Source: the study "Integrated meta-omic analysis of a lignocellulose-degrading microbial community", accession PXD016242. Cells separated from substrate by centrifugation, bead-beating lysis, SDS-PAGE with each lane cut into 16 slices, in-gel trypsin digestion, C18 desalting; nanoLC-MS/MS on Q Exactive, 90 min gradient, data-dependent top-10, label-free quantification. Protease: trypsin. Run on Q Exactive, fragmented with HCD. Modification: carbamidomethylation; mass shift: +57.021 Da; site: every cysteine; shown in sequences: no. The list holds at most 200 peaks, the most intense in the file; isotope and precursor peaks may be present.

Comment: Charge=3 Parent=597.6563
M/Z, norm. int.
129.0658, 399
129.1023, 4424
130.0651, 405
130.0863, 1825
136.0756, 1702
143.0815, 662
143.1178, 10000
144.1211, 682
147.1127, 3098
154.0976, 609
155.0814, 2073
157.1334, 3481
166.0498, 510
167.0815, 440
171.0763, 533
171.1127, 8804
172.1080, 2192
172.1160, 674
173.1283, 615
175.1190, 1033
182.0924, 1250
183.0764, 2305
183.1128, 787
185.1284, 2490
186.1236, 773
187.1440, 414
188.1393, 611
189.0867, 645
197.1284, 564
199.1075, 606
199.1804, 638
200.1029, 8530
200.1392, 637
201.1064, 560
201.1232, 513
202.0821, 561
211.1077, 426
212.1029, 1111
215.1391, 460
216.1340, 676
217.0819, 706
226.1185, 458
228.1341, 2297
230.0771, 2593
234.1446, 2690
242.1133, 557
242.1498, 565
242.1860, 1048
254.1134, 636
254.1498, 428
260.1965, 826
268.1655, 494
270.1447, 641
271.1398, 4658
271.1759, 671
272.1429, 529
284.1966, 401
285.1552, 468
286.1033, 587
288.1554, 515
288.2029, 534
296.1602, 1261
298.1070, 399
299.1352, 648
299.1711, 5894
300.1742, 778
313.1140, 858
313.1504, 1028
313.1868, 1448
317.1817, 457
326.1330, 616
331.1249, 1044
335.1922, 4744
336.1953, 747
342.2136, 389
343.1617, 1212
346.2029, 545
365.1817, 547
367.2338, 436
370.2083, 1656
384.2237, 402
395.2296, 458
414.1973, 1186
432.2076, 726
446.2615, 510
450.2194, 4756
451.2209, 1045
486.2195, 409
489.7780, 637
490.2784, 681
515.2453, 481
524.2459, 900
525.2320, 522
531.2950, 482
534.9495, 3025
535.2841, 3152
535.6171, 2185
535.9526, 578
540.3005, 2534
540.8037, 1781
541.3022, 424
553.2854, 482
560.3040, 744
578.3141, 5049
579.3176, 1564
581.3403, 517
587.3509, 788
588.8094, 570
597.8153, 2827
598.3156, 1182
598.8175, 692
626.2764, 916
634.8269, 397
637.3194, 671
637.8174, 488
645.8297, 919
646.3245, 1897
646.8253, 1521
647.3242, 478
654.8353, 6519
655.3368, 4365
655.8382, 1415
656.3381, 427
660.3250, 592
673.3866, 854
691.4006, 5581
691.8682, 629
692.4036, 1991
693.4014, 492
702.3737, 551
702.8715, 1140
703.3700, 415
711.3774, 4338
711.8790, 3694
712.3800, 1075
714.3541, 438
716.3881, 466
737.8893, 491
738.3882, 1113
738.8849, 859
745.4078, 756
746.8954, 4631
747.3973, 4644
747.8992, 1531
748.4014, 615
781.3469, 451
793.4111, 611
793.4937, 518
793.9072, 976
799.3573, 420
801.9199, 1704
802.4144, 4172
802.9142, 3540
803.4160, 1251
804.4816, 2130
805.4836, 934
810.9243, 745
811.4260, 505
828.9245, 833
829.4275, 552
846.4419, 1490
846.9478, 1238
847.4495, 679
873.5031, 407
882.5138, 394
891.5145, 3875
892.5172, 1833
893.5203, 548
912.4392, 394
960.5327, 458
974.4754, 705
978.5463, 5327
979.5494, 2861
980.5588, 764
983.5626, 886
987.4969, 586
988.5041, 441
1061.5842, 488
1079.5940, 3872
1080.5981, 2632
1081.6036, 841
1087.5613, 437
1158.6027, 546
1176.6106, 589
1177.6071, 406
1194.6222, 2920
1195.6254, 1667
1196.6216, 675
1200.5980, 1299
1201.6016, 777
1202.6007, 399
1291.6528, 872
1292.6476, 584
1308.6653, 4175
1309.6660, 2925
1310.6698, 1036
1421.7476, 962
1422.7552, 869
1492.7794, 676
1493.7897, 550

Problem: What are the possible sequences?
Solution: VAQALNDTSSILKDTSK
Reliability: near certain

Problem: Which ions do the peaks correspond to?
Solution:
* 143.1178 = a2
* 171.1127 = b2
* 200.1029 = internal-AQ
* 654.8353 = y12++
* 299.1711 = b3
* 691.4006 = y6
* 978.5463 = y9
* 578.3141 = y5
* 450.2194 = y4
* 335.1922 = y3
* 271.1398 = internal-AQA
* 747.3973 = y14++ M+1
* 746.8954 = y14++
* 129.1023 = y1-H2O
* 655.3368 = y12++ M+1
* 711.3774 = y13++
* 1308.6653 = y12
* 802.4144 = y15-NH3++
* 891.5145 = y8
* 1079.5940 = y10
* 711.8790 = y13++ M+1
* 802.9142 = y15-NH3++ M+1
* 157.1334 = internal-AL-CO
* 147.1127 = y1
* 1309.6660 = y12 M+1
* 1194.6222 = y11
* 979.5494 = y9 M+1
* 234.1446 = y2
* 1080.5981 = y10 M+1
* 230.0771 = internal-ND
* 540.3005 = y10++
* 185.1284 = internal-AL
* 228.1341 = internal-LN
* 172.1080 = internal-AQ-CO
* 804.4816 = y7
* 692.4036 = y6 M+1
* 646.3245 = y12-NH3++
* 892.5172 = y8 M+1
* 130.0863 = y1-NH3
* 540.8037 = y10++ M+1
* 801.9199 = y15-H2O++
* 1195.6254 = y11 M+1
* 370.2083 = b4
* 579.3176 = y5 M+1
* 747.8992 = y14++ M+2
* 646.8253 = y12-NH3++ M+1
* 846.4419 = y16++
* 313.1868 = internal-QAL
* 655.8382 = y12++ M+2
* 803.4160 = y15-NH3++ M+2
* 846.9478 = y16++ M+1
* 343.1617 = internal-LND
* 414.1973 = internal-ALND
* 738.3882 = y14-NH3++
* 712.3800 = y13++ M+2
* 242.1860 = internal-LK
* 451.2209 = y4 M+1
* 331.1249 = internal-NDT
* 1310.6698 = y12 M+2
* 1421.7476 = y13
* 805.4836 = y7 M+1
* 645.8297 = y12-H2O++
* 1422.7552 = y13 M+1
* 738.8849 = y14-NH3++ M+1
* 313.1140 = internal-NDT-H2O
* 673.3866 = y6-H2O
* 1081.6036 = y10 M+2
* 183.1128 = internal-SI-H2O
* 300.1742 = b3 M+1
* 980.5588 = y9 M+2
* 336.1953 = y3 M+1
* 810.9243 = y15++
* 560.3040 = y5-H2O
* 432.2076 = y4-H2O
* 217.0819 = internal-DT
* 144.1211 = a2 M+1
* 490.2784 = y9++ M+1
* 847.4495 = y16++ M+2
* 216.1340 = y2-H2O
* 1492.7794 = y14
* 1196.6216 = y11 M+2
* 172.1160 = b2 M+1
* 271.1759 = a3
* 189.0867 = internal-TS
* 270.1447 = internal-SSI-H2O
* 200.1392 = internal-LN-CO
* 489.7780 = y9++
* 748.4014 = y14++ M+3
* 173.1283 = internal-SI-CO
* 1176.6106 = y11-H2O
* 588.8094 = y11-H2O++
* 202.0821 = internal-ND-CO
* 201.1064 = internal-AQ M+1
* 702.3737 = y13-H2O++
* 1493.7897 = y14 M+1
* 893.5203 = y8 M+2
* 346.2029 = y6++
* 171.0763 = internal-TS-H2O
* 272.1429 = internal-AQA M+1
* 288.1554 = internal-SSI
* 201.1232 = internal-SI
* 446.2615 = y8++
* 811.4260 = y15++ M+1
* 693.4014 = y6 M+2
* 737.8893 = y14-H2O++
* 1061.5842 = y10-H2O
* 531.2950 = y10-H2O++
* 647.3242 = y12-NH3++ M+2
* 960.5327 = y9-H2O
* 317.1817 = y3-H2O
* 656.3381 = y12++ M+3
* 541.3022 = y10++ M+2
* 873.5031 = y8-H2O
* 1177.6071 = y11-H2O M+1
* 384.2237 = internal-AQAL
* 342.2136 = a4